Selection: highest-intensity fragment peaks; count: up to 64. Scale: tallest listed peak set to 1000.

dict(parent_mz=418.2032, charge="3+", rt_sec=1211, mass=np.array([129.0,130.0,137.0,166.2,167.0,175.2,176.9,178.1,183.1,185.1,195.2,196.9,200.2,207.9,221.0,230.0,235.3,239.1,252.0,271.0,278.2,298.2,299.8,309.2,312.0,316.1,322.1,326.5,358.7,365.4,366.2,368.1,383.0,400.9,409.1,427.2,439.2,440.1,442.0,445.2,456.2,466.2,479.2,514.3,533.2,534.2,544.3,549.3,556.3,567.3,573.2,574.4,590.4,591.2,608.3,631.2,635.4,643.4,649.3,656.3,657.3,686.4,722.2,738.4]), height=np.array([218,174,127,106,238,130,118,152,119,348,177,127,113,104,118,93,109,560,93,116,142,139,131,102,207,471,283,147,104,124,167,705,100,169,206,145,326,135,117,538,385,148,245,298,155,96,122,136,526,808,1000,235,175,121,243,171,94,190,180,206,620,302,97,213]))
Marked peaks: 185.1 (y_1) | 316.1 (y_2) | 445.2 (y_3) | 573.2 (y_4) | 686.4 (y_5) | 239.1 (b_2) | 368.1 (b_3) | 439.2 (b_4) | 567.3 (b_5) | 298.2 (y_2-H2O) | 427.2 (y_3-H2O) | 556.3 (y_4-NH3) | 440.1 (b_4 isotope) | 574.4 (y_4 isotope)
Leading candidate: THEAQIQEMR(+10.01), 0.99
Modified residues: a heavy SILAC label on R10
Formula: C44[13C]6H83N13[15N]4O18S
Calculated mass: 1251.5905 Da
Explained intensity: 43%
Backbone bonds with an ion: 8 of 9
Source protein: Myosin-9 (MYH9, P35579)
Location: 1182-1191
Residues whose order the peaks leave open: T1-H2

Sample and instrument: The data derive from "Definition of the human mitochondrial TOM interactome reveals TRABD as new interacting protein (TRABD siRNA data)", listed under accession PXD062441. Derived from Homo sapiens. Recorded for this sample: strain: HEK293 Flp-In T-REx; material: whole cell lysate; medium: SILAC DMEM high glucose with 10% dialyzed FBS; time: 72 h after siRNA transfection; silac mix: TRABD siRNA versus non-targeting siRNA. Cleavage enzyme: trypsin. For these measurements the instrument was Orbitrap Ascend and fragmentation was done by HCD. Fragment masses are of low resolution, good to about 0.5 m/z.